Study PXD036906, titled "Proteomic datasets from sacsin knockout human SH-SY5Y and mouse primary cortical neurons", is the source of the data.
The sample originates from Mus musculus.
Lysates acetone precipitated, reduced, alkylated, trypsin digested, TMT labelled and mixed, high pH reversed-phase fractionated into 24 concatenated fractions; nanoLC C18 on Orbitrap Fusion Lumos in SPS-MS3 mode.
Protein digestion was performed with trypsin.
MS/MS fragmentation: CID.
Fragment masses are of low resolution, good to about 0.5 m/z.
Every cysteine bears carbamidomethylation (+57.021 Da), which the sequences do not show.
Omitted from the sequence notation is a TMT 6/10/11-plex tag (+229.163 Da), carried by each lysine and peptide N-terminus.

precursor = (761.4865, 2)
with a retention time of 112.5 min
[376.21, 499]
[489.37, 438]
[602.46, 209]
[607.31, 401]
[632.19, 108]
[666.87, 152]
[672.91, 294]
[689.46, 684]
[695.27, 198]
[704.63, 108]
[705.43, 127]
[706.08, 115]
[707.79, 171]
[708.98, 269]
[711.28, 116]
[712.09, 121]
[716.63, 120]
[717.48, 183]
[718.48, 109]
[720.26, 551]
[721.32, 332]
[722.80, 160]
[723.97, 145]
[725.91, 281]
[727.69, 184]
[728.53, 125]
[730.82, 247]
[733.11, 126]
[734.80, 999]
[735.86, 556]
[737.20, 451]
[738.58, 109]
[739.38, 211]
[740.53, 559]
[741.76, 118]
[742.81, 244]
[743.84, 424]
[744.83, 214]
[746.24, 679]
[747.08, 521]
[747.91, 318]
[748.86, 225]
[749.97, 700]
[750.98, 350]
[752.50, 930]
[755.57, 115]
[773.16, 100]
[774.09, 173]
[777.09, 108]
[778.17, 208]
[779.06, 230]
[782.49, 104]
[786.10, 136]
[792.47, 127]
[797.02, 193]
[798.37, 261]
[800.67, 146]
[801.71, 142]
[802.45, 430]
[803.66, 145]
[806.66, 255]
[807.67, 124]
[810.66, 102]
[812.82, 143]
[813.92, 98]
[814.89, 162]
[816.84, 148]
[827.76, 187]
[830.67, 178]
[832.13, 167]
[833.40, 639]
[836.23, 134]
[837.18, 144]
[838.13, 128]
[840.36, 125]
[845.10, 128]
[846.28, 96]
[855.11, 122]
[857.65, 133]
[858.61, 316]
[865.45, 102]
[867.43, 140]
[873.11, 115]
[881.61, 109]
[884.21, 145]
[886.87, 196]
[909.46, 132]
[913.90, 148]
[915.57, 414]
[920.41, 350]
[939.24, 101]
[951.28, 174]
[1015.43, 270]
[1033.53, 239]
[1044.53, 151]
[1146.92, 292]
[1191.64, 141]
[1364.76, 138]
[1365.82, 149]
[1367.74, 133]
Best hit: TFELISIIK, 99%
Modified residues: only the fixed ones | Theoretical neutral mass: 1520.9584 Da | Error: +0.1 ppm | Share of listed intensity explained: 27% | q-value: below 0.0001 | Observed mass: 1520.958 Da | Residues the ladder does not order: none
Fragment annotation:
mz,ion
376.21,y1
489.37,y2
602.46,y3
607.31,b3
689.46,y4
720.26,b4
721.32,b4+i
752.50,precursor-18(2+)
802.45,y5
833.40,b5
915.57,y6
920.41,b6
1033.53,b7
1044.53,y7
1191.64,y8